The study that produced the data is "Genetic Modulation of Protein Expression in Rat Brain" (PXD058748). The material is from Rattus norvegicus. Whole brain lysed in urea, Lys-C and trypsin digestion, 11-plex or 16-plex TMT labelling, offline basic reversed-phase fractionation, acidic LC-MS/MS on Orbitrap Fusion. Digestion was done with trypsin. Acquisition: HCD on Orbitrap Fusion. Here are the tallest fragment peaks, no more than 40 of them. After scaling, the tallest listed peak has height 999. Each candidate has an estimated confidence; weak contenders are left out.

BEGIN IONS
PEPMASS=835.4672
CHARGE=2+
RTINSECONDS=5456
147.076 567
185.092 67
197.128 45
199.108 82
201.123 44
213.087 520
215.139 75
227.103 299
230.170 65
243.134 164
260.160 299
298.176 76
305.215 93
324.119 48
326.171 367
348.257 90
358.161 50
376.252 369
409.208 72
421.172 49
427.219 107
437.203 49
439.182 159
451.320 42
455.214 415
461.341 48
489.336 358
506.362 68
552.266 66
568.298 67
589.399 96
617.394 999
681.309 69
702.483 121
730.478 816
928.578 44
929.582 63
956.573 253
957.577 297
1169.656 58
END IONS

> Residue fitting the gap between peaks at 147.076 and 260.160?
A residue mass of 113.084, that of leucine or isoleucine (L/I), matches the observed gap of 113.084.

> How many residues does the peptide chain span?
Number of residues: 12.

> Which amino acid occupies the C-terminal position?
Q = glutamine.

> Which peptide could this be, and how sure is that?
[TMTpro]-ALQLPEPDLEIQ
Probability correct: 99%

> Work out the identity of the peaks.
617.394	b3
730.478	b4
147.076	y1
213.087	int PD
455.214	int EPDL
376.252	b1
326.171	int PDL
489.336	b2
260.160	y2
227.103	int PE
957.577	b6+i
956.573	b6
243.134	y2-NH3
439.182	int PEPD
702.483	a4
589.399	a3
305.215	cleaved tag
348.257	a1
199.108	int PE-CO
681.309	int PEPDLE
185.092	int PD-CO
568.298	int PDLEI
552.266	int PEPDL
358.161	int DLE
461.341	a2
928.578	a6

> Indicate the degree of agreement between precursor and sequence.
Referenced to the computed m/z of 835.4702, the error is -3.6 ppm.

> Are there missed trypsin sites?
No.

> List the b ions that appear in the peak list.
b1, b2, b3, b4 and b6.